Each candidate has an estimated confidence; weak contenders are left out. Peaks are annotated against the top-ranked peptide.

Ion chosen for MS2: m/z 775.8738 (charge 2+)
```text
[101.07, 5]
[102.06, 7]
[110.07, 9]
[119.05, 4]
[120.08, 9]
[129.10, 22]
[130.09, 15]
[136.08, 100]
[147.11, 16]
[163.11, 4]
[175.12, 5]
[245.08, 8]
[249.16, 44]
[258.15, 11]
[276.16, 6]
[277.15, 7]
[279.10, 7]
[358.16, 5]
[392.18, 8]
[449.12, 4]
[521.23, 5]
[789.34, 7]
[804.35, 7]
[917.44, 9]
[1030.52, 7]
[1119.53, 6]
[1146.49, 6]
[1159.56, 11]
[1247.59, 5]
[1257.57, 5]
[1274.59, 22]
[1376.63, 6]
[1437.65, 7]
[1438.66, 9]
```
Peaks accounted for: 147.11 y1 +K; 804.35 y6; 917.44 y7 +L; 1030.52 y8 +L; 1159.56 y9 +E; 1274.59 y10 +D; 1437.65 y11 +Y; 277.15 b2 +LY; 392.18 b3 +D; 521.23 b4 +E; 129.10 y1-H2O; 130.09 y1-NH3; 1257.57 y10-NH3; 249.16 a2; 245.08 internal DE; 279.10 internal YD; 358.16 internal DEL; 101.07 immonium Q; 102.06 immonium E; 136.08 immonium Y; 1438.66 y11+i
Top candidate: LYDELLQSYQEK with a sodium ion in place of a proton (+21.982 Da) (unlocalised) [90%]
Species: Equus caballus
Neutral mass: 1549.733 Da

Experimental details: Organism(s): Equus caballus. Conditions of this sample: material: synovial fluid; extract: native (no depletion). Protein cleavage by trypsin. MS used: Q Exactive.